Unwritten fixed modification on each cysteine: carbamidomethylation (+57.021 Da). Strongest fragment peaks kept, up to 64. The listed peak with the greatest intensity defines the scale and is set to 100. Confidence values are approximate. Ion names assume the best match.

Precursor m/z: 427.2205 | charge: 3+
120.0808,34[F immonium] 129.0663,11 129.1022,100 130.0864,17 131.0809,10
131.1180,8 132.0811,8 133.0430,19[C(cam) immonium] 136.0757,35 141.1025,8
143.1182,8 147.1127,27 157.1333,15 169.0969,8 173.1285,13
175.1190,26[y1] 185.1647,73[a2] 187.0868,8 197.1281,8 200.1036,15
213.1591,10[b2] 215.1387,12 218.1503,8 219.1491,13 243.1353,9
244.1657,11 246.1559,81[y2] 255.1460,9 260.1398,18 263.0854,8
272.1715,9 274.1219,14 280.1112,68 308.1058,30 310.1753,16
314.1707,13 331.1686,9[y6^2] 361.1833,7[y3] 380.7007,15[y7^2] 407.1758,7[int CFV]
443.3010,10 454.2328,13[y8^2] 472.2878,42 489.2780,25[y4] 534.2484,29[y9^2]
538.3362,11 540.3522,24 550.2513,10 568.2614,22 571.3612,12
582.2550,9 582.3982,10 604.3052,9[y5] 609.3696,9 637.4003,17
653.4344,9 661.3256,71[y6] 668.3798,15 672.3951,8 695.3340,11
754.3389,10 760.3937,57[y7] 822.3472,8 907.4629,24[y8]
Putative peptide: VICFVGDKDAR
Confidence: 0.99
Other possibilities: -
Formula: C55H90N16O17S
Calculated monoisotopic mass: 1278.6391 Da
Backbone bonds with an ion: 9 of 10
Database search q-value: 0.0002
Source protein: SWI/SNF-related matrix-associated actin-dependent regulator of chromatin subfamily A member 1 (SMARCA1, P28370)
Protein positions: 260-270
Organism: Homo sapiens
Precursor neutral mass: 1278.640 Da

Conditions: Sampled organism(s): Homo sapiens. Digest: trypsin. Instrument: Orbitrap Exploris 480 (fragmentation by HCD).